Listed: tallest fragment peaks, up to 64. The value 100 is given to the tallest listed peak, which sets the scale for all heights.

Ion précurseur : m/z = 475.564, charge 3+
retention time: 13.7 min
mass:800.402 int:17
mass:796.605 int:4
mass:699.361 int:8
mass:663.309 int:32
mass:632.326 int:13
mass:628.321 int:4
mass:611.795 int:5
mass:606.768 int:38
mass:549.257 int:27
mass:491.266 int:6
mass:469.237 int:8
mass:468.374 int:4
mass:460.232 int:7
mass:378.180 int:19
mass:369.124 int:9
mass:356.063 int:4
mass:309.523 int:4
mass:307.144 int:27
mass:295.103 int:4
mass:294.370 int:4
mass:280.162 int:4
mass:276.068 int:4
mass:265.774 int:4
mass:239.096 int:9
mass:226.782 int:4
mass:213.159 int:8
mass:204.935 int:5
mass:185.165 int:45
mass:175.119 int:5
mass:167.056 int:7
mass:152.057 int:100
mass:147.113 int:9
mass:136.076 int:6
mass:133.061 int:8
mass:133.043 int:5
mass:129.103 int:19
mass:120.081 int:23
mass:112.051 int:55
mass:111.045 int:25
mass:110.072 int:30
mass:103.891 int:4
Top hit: VLDC[+57.0215]HTAHIAC[+57.0215]K
Reliability: likely, 70%
Could also be: VIDC[+57.0215]HTAHIAC[+57.0215]K [unlikely, 30%]
The sequence fits with Ile and with Leu.
Fragment assignments (best match): immonium H (110.072), y1-18 (129.103), immonium C(cam) (133.043), y1 (147.113), a2 (185.165), b2 (213.159), int. DC[+57.0215] (276.068), y2 (307.144), y3 (378.180), y8-18(2+) (460.232), y8(2+) (469.237), y4 (491.266), y9(2+) (549.257), y10(2+) (606.768), y5 (628.321), y11(2+) (663.309), y6 (699.361), y7 (800.402)

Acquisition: Sample source (organism): Homo sapiens. Sample conditions: run type: fraction series; strain: Hep3B; material: cells; health: hepatocellular carcinoma; method: Q Exactive, data-dependent LC-MS/MS; fraction: fraction 4. Fragmentation by HCD.